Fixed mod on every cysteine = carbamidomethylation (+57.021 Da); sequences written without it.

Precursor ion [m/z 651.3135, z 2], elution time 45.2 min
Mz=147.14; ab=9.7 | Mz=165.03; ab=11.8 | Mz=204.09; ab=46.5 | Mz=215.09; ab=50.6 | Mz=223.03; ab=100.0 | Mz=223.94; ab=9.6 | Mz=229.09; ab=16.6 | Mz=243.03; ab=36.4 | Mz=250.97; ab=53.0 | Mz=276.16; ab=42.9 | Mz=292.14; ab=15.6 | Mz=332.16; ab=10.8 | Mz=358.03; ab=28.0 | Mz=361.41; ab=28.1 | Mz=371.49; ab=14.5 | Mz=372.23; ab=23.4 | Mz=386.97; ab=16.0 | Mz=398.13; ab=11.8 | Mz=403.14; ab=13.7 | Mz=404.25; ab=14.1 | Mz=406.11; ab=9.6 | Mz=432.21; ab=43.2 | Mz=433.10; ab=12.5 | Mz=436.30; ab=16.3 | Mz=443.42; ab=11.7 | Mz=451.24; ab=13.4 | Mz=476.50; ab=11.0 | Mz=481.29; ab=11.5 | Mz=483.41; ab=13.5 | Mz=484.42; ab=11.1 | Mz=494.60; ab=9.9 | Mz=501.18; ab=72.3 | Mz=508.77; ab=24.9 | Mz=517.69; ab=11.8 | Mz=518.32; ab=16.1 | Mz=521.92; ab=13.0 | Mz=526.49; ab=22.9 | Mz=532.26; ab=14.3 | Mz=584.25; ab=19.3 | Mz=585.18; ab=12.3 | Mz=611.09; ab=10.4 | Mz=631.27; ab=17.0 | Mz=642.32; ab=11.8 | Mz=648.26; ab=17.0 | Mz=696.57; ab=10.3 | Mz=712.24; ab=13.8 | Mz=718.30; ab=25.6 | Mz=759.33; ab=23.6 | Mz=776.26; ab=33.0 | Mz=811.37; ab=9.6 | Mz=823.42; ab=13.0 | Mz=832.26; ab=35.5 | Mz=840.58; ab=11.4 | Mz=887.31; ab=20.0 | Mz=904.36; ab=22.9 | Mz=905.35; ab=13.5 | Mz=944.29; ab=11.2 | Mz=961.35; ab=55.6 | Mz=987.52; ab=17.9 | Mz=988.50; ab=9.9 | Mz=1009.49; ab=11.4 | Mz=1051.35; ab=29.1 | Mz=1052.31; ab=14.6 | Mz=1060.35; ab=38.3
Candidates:
* SYFQQM[Oxidation]PTVGK, probability 99%
Modifications: oxidation on M6 | Monoisotopic mass: 1300.6122 Da | Matched intensity: 35% | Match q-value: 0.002 | Protein match: Glutaconyl-CoA decarboxylase subunit alpha (gcdA, D6GTN3) | Position in protein: 8-18 | Species: Filifactor alocis | Precursor neutral mass: 1300.612 Da
Peak identities:
147.14 y1+
204.09 y2+
223.03 a2+
250.97 b2+
398.13 b3+
404.25 y4+
501.18 y5+
631.27 y6-NH3+
642.32 prec-H2O++
648.26 y6+
776.26 y7+
887.31 y8-NH3+
904.36 y8+
905.35 y8+ M+1
1051.35 y9+
1052.31 y9+ M+1

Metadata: Source organism: Filifactor alocis. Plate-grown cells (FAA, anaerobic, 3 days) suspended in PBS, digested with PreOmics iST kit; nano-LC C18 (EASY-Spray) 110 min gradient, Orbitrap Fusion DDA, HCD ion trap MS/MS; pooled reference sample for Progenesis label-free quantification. The sample: material: cells; medium: fastidious anaerobe agar; time: 3 days; extract: tryptic digest (PreOmics iST). Enzyme used for proteolysis: trypsin. Instrument = Orbitrap Fusion; fragmentation = HCD. Expect fragment mass errors of up to 0.5 m/z.